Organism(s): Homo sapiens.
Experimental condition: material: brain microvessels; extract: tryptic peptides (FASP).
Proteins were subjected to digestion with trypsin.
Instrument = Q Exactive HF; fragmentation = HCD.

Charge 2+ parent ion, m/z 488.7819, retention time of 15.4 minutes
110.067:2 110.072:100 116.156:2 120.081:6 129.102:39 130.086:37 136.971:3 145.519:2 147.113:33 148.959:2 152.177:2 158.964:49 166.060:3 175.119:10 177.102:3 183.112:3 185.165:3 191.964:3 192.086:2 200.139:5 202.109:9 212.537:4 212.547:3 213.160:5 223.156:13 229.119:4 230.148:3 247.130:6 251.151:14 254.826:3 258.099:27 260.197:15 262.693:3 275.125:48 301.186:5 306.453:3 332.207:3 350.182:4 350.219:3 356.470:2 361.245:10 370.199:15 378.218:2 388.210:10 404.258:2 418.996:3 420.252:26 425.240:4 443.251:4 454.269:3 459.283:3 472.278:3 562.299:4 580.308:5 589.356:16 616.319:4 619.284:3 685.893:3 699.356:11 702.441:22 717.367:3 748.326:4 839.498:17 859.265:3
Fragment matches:
m/z 110.07: imm. H
m/z 129.10: y1-H2O
m/z 130.09: y1-NH3
m/z 147.11: y1
m/z 185.17: int LV-CO
m/z 213.16: int LV
m/z 223.16: int HL-CO
m/z 229.12: int VE
m/z 247.13: a2
m/z 251.15: int HL
m/z 260.20: y2
m/z 275.13: b2
m/z 350.18: b6-H2O²⁺
m/z 350.22: int HLV
m/z 361.25: y3
m/z 370.20: b3-H2O
m/z 388.21: b3
m/z 420.25: y7²⁺
m/z 443.25: int LVET
m/z 472.28: y4-H2O
m/z 589.36: y5
m/z 616.32: b5
m/z 699.36: b6-H2O
m/z 702.44: y6
m/z 717.37: b6
m/z 839.50: y7
Top hit: HHLVETLK (0.99)
Modifications: none | Formula: C44H73N13O12 | Calculated monoisotopic mass: 975.5502 Da | Mass error: -0.9 ppm | From protein: Glutathione hydrolase 5 proenzyme (GGT5, P36269) | Cleavage: one end was not made by the enzyme | Order taken from the database: V4-E5